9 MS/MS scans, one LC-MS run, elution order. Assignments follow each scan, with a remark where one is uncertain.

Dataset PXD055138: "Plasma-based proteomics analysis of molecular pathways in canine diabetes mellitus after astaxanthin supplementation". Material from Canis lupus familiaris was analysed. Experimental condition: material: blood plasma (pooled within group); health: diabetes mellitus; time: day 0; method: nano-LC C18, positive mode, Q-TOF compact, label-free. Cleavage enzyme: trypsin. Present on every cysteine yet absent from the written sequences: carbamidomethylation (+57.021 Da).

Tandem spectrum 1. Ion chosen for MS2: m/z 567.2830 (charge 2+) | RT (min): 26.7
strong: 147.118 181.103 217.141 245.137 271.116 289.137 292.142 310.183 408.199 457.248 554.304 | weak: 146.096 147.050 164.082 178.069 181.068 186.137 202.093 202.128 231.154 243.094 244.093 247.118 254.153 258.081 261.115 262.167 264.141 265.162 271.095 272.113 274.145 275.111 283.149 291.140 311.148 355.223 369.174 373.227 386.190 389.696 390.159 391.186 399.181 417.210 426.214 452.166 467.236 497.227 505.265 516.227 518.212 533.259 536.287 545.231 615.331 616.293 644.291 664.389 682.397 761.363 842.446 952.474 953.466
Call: YQCKPFYK
Confidence: 99%
Alternatives: none close
Error: +12.2 ppm
Intensity explained: 35%
Bonds covered: 6 of 7
Peak assignments:
y_4: 554.304
y_2: 310.183
y_1: 147.118
int(PFY): 408.199
b_2: 292.142
y_3: 457.248
b_2-NH3: 275.111
y_5: 682.397
y_4-H2O: 536.287
y_7-NH3: 953.466
int(KPF): 373.227
a_2: 264.141
y_6: 842.446
int(CKP): 386.190
int(CKPF): 533.259
b_3: 452.166

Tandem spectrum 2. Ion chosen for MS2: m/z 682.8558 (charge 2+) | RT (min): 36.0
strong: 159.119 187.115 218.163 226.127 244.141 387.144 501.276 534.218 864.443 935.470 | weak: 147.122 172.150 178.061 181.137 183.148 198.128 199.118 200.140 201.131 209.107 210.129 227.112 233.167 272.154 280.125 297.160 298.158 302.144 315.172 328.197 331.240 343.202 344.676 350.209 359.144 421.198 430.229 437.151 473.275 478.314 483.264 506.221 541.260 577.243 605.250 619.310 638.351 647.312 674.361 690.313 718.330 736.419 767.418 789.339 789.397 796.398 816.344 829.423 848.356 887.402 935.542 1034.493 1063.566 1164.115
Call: SVDKAPECFLAK
Confidence: 99%
Alternatives: none close
Error: +12.1 ppm
Intensity explained: 58%
Bonds covered: 8 of 11
Peak assignments:
a_2: 159.119
y_7: 864.443
b_5: 501.276
b_2: 187.115
int(PEC): 387.144
int(PECF): 534.218
y_8: 935.470
int(DKA): 315.172
b_3: 302.144
y_5: 638.351
int(PECFLA): 718.330
y_4: 478.314
b_4: 430.229
y_6: 767.418
int(ECF): 437.151
y_9: 1063.566
b_8: 887.402
y_3: 331.240
b_5-H2O: 483.264
int(CFL): 421.198
y_2-H2O: 200.140
a_5: 473.275
y_2-NH3: 201.131
b_9: 1034.493
int(VDK): 343.202
parent-NH3++: 674.361

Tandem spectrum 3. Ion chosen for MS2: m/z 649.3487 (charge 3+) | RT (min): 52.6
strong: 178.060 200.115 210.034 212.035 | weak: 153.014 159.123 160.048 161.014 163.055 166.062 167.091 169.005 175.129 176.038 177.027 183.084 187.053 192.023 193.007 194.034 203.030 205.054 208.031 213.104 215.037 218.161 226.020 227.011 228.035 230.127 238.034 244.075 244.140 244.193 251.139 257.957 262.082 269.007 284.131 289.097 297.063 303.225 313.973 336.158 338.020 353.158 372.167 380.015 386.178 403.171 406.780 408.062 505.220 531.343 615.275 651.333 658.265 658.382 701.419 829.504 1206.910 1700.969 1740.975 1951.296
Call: AQFPDASATDLQGLIDKR
Confidence: 60%
Alternatives: none close
Peak assignments:
y_2: 303.225
y_6: 701.419
y_7: 829.504
y_4: 531.343

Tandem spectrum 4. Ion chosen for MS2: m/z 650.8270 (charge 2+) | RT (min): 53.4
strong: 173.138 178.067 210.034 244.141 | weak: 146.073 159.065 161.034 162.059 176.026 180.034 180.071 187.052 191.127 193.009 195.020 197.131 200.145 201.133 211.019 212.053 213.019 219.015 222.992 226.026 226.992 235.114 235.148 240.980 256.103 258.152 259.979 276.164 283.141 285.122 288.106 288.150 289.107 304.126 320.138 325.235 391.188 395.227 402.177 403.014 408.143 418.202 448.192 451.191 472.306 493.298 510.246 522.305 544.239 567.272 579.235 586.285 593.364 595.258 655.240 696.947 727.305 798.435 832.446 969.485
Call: TVMGDFGAFVEK
Confidence: 90%
Alternatives: none close
Error: +17.3 ppm
Intensity explained: 8%
Bonds covered: 3 of 11
Peak assignments:
y_2: 276.164
y_2-H2O: 258.152
y_4: 522.305
y_9: 969.485

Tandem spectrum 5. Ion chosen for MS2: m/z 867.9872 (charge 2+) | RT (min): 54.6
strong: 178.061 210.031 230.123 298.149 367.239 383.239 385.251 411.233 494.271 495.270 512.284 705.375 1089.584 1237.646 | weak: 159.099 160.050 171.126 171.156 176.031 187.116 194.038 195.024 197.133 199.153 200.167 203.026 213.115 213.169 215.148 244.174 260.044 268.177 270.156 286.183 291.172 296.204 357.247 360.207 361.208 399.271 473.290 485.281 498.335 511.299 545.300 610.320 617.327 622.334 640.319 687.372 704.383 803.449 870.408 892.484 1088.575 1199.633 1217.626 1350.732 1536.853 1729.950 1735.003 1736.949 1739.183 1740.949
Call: VVSVLPIGHQDWLSGK
Confidence: 90%
Alternatives: none close
Error: +7.7 ppm
Intensity explained: 23%
Bonds covered: 6 of 15
Peak assignments:
y_11: 1237.646
y_6: 705.375
b_4-H2O: 367.239
b_4: 385.251
b_3: 286.183
b_3-H2O: 268.177
parent: 1735.003
y_12: 1350.732
b_2: 199.153
y_14: 1536.853
a_2: 171.156
y_11-H2O++: 610.320
y_2-NH3: 187.116
y_3: 291.172
b_5: 498.335
y_6-H2O: 687.372

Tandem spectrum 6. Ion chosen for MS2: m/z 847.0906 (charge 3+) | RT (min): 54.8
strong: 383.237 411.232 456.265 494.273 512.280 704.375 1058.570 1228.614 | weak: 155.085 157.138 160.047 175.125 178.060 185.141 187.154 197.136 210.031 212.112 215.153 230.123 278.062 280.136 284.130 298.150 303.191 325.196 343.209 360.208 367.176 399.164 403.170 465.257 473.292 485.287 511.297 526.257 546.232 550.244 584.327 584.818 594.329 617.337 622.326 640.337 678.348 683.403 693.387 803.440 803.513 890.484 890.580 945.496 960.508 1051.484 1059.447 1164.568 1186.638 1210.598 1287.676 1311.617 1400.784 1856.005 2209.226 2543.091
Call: IASFSQKCELFPGEDFVQPPSR
Confidence: 90%
Alternatives: none close
Error: +11.3 ppm
Intensity explained: 19%
Bonds covered: 8 of 21
Peak assignments:
y_11: 1228.614
y_4: 456.265
y_5: 584.327
b_9++: 526.257
y_6: 683.403
y_8: 945.496
y_1: 175.125
b_9: 1051.484
b_11: 1311.617
b_10: 1164.568
y_11-H2O: 1210.598
a_2: 157.138

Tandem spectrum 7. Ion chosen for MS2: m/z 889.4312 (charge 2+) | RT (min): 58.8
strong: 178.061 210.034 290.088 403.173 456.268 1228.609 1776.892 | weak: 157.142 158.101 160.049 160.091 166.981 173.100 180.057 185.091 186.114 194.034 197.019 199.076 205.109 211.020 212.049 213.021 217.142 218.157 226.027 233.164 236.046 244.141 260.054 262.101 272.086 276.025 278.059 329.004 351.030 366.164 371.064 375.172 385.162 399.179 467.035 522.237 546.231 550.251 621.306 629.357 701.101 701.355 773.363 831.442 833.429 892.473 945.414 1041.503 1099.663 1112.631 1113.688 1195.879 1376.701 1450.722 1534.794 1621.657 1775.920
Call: CELFPGEDFVQPPSR
Confidence: 90%
Alternatives: none close
Error: +19.0 ppm
Intensity explained: 43%
Bonds covered: 4 of 14
Peak assignments:
b_3: 403.173
b_2: 290.088
y_11: 1228.609
y_4: 456.268
b_4: 550.251
a_3: 375.172
b_3-H2O: 385.162
y_2-H2O: 244.141
int(PGEDF): 546.231
b_2-H2O: 272.086
y_1-NH3: 158.101

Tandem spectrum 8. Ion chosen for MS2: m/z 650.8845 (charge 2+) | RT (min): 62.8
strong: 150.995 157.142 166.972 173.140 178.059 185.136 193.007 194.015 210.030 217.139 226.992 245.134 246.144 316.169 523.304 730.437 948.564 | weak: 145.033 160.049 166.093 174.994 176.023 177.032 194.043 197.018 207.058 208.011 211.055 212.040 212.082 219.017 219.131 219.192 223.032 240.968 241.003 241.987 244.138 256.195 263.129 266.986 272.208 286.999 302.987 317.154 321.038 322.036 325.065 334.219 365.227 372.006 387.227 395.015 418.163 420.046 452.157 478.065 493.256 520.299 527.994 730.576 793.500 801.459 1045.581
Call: ALAPFAPITFPR
Confidence: 99%
Alternatives: none close
Error: +15.8 ppm
Intensity explained: 19%
Bonds covered: 6 of 11
Peak assignments:
y_6: 730.437
b_2: 185.136
a_2: 157.142
y_9++: 523.304
y_8: 948.564
y_9: 1045.581
y_7: 801.459
y_4: 520.299

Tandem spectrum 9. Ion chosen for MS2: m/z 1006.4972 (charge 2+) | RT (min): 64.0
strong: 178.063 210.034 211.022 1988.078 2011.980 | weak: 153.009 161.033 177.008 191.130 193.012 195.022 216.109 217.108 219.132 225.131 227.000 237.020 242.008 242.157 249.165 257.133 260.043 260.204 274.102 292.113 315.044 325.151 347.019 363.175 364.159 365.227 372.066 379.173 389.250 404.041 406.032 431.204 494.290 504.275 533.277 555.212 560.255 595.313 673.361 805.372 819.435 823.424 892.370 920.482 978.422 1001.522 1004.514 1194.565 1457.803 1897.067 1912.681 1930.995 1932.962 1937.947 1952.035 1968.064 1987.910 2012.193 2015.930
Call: [Gln->pyro-Glu]-QNVDDLHSSLTPFADELK
Confidence: 90%
Alternatives: none close
Error: +13.1 ppm
Intensity explained: 27%
Bonds covered: 9 of 17
Peak assignments:
parent: 2011.980
y_7: 819.435
b_5: 555.212
y_2: 260.204
y_3: 389.250
b_3: 325.151
b_7: 805.372
y_11-H2O++: 595.313
y_8: 920.482
y_13: 1457.803
y_4: 504.275
b_8: 892.370